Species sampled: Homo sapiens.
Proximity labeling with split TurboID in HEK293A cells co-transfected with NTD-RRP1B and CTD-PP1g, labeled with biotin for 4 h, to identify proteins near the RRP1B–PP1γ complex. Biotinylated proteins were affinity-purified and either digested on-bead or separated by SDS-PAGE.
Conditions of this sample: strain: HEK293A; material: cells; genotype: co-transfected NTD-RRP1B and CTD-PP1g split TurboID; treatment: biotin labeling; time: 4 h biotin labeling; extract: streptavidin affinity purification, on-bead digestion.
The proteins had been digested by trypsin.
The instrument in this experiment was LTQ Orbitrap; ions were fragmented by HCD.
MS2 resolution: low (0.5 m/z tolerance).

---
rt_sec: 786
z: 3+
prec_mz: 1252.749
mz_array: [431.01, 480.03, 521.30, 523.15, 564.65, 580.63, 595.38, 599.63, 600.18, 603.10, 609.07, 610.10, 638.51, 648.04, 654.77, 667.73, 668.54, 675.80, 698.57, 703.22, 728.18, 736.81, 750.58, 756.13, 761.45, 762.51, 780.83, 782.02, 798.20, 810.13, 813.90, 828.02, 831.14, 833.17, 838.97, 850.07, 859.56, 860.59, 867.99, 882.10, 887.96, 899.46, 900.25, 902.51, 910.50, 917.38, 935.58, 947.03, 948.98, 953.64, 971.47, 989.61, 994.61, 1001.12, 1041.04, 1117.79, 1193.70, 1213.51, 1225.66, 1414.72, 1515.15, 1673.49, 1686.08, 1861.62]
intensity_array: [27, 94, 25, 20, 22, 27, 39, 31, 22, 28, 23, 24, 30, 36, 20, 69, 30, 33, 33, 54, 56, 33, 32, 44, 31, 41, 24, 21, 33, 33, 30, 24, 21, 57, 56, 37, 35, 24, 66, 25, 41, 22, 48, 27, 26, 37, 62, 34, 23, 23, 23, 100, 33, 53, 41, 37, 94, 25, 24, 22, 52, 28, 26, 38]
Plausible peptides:
  RLLGLGGPPRPFVVLLLPLASPGAPPAAPTRASPLGAR at M+3, 30%
  another sequence or form, 70%
Matched peaks: 600.18: y6; 728.18: y23³⁺; 900.25: b17²⁺; 910.50: y9-H2O or b28³⁺; 948.98: b18²⁺; 1041.04: b20²⁺; 1414.72: y15-H2O; 1686.08: b16 or y35²⁺